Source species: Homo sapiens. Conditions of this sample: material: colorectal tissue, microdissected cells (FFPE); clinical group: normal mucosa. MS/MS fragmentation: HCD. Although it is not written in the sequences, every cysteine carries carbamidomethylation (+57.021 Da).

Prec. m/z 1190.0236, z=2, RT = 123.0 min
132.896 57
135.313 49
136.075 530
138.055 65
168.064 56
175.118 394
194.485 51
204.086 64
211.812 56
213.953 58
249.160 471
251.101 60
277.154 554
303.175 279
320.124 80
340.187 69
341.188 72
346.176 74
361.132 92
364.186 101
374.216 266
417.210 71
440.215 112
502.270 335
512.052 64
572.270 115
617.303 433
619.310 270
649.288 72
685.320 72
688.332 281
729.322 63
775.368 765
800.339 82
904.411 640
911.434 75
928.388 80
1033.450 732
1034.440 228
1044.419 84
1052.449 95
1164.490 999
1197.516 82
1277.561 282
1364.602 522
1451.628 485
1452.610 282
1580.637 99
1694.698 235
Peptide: YLYSSADQSSLMEESADQAQR
Probability: 99%
Elemental formula: C98H151N27O40S; Theoretical neutral mass: 2378.0332 Da; Precursor mass error: -0.2 ppm; Organism: Homo sapiens; Neutral mass: 2378.033 Da; Stretches of unproven order: Y1-L2, S4-A6
Peak assignments: 136.08 [Imm-Y]; 175.12 [y1]; 249.16 [a2]; 251.10 [int YS]; 277.15 [b2]; 303.18 [y2]; 346.18 [int LYS-H2O]; 361.13 [int SSAD]; 364.19 [int LYS]; 374.22 [y3]; 440.22 [b3]; 502.27 [y4]; 617.30 [y5]; 685.32 [b6]; 688.33 [y6]; 775.37 [y7]; 800.34 [b7]; 904.41 [y8]; 928.39 [b8]; 1033.45 [y9]; 1164.49 [y10]; 1197.52 [b11-H2O]; 1277.56 [y11]; 1364.60 [y12]; 1451.63 [y13]; 1694.70 [y15]